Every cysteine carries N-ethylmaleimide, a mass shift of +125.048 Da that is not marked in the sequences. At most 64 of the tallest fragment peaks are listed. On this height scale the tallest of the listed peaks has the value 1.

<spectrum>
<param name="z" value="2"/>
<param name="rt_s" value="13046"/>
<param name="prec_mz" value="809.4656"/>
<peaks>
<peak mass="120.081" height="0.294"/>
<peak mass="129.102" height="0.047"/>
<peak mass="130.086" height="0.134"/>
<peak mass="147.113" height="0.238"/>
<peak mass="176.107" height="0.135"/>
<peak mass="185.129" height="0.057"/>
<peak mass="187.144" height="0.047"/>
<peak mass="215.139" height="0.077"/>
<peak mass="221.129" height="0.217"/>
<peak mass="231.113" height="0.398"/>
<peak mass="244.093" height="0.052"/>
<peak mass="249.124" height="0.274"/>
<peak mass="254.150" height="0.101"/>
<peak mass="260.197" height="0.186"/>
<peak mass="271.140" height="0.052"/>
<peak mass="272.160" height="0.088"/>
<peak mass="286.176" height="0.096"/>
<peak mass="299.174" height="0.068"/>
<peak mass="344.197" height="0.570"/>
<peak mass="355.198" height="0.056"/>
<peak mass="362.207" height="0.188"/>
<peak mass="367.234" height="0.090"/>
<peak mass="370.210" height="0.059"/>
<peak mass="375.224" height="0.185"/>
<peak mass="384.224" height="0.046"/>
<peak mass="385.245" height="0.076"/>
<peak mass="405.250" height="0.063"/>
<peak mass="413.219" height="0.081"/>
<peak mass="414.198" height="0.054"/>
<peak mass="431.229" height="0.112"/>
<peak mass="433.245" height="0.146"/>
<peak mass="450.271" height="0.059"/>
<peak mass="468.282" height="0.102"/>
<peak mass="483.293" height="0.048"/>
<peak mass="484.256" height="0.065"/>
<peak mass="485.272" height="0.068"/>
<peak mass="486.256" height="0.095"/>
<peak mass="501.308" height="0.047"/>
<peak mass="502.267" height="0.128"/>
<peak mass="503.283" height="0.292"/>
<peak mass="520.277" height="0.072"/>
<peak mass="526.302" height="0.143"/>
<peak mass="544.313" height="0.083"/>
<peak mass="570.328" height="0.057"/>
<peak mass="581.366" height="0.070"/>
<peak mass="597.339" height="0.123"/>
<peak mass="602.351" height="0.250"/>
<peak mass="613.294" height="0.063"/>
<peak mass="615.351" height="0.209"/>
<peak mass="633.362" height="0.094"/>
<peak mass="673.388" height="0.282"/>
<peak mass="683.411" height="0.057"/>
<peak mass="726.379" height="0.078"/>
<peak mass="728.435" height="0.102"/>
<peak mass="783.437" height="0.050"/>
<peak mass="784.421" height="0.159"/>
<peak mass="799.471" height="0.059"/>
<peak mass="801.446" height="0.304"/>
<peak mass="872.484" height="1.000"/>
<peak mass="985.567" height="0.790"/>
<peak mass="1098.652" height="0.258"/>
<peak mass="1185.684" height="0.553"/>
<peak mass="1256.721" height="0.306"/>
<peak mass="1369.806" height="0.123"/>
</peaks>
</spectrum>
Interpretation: FTLASLLAQAVQDIK (confidence 0.99)
Molecular formula: C74H124N18O22
Share of listed intensity explained: 86%
Protein match: Dynein heavy chain, cytoplasmic (Dhc64C, P37276)
Location: 1701-1715
Taxon: Drosophila melanogaster
Order not shown by the fragments: F1-T2
Explained peaks:
* 120.081 = immonium F
* 129.102 = y1-H2O
* 130.086 = y1-NH3
* 147.113 = y1
* 185.129 = int LA
* 187.144 = int TL-CO
* 215.139 = int TL
* 221.129 = a2
* 231.113 = b2-H2O
* 244.093 = int QD
* 249.124 = b2
* 254.150 = int LAS-H2O
* 260.197 = y2
* 271.140 = int AQA
* 272.160 = int LAS
* 286.176 = int TLA
* 299.174 = int QAV
* 344.197 = b3-H2O
* 362.207 = b3
* 370.210 = int AQAV
* 375.224 = y3
* 384.224 = int LAQA
* 385.245 = int LASL
* 405.250 = a4
* 414.198 = int AVQD
* 433.245 = b4
* 485.272 = y4-H2O
* 486.256 = y4-NH3
* 502.267 = b5-H2O
* 503.283 = y4
* 520.277 = b5
* 602.351 = y5
* 615.351 = b6-H2O
* 633.362 = b6
* 673.388 = y6
* 728.435 = b7-H2O
* 783.437 = y7-H2O
* 784.421 = y7-NH3
* 799.471 = b8-H2O
* 801.446 = y7
* 872.484 = y8
* 985.567 = y9
* 1098.652 = y10
* 1185.684 = y11
* 1256.721 = y12
* 1369.806 = y13

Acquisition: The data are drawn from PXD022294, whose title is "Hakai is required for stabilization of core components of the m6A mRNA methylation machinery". This one is from Drosophila melanogaster. The digestion used trypsin. Fragmentation: HCD; instrument: Q Exactive Plus.